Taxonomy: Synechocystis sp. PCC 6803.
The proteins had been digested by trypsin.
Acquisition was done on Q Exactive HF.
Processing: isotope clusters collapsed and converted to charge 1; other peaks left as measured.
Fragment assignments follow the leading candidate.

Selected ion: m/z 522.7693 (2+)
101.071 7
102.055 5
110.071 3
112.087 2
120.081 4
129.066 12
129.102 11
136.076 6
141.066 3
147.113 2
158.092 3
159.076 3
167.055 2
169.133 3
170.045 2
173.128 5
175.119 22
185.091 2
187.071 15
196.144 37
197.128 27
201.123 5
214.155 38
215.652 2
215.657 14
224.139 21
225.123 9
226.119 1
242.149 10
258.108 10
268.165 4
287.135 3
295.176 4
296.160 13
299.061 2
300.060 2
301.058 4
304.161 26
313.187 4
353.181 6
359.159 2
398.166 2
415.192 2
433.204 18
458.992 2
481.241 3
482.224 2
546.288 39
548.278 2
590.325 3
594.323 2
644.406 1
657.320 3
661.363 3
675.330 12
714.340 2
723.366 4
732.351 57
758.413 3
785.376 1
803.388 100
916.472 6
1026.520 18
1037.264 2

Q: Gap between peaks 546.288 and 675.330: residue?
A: The gap equals 129.042 and corresponds to glutamate (E), which has a residue mass of 129.043.

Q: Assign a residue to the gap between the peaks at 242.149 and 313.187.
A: Observed difference: 71.038. Matching residue: alanine (A). Residue mass: 71.037.

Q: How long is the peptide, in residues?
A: A total of 9 residues.

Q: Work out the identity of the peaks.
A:
a1	101.071
imm(E)	102.055
imm(R-17)	112.087
int AG	129.066
y1-17	158.092
int GE-28	159.076
y1	175.119
int GE	187.071
a2	214.155
b2-18	224.139
b2-17	225.123
b2	242.149
int AGE	258.108
y2-17	287.135
b3-18	295.176
b3-17	296.160
y2	304.161
b3	313.187
b4-17	353.181
y3-18	415.192
y3	433.204
b5-18	481.241
b5-17	482.224
y4	546.288
b6-18	594.323
y5-18	657.320
y5	675.330
y6-18	714.340
b7-18	723.366
y6	732.351
y7-18	785.376
y7	803.388
y8	916.472

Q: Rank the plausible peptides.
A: {"QLAGEIEER": "99%"}